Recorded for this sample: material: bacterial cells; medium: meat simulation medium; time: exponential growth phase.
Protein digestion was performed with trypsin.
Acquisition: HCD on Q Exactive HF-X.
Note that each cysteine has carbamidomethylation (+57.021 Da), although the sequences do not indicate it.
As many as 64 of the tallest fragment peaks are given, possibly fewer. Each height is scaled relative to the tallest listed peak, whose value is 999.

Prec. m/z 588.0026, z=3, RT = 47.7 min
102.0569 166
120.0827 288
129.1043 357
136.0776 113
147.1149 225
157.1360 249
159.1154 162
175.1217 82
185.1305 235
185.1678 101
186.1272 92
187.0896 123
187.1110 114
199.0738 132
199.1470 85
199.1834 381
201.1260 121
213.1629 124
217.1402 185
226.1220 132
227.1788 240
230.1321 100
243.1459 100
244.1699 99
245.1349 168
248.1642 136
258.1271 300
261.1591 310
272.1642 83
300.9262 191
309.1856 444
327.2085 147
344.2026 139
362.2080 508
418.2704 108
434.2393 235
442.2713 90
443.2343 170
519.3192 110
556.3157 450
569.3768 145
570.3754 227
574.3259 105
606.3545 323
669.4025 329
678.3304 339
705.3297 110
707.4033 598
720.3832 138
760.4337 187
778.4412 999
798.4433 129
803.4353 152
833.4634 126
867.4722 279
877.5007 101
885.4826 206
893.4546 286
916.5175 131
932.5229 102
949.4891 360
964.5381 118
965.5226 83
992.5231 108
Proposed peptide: NKAELIESVATSTGLTK - 99%
Modified residues: none | Formula: C75H132N20O28 | Calculated mass: 1760.9520 Da | Precursor error: +19.3 ppm | Matched intensity: 43% | Bond coverage: 13 of 16 | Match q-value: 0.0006 | Neutral mass: 1760.986 Da | Termini: one end was not made by the enzyme | Order taken from the database: N1-K2, A3-E4, G14-L15
Fragment assignments: [(102.0569, "E immonium"), (129.1043, "y1-H2O"), (147.1149, "y1"), (201.1260, "y4-NH3²⁺"), (226.1220, "b2-NH3"), (243.1459, "b2"), (248.1642, "y2"), (272.1642, "int VAT"), (418.2704, "y4"), (434.2393, "b8-H2O²⁺"), (442.2713, "int KAEL"), (443.2343, "b4"), (519.3192, "y5"), (556.3157, "b5"), (606.3545, "y6"), (669.4025, "b6"), (707.4033, "y7"), (760.4337, "y8-H2O"), (778.4412, "y8"), (798.4433, "b7"), (867.4722, "b8-H2O"), (877.5007, "y9"), (885.4826, "b8"), (964.5381, "y10")]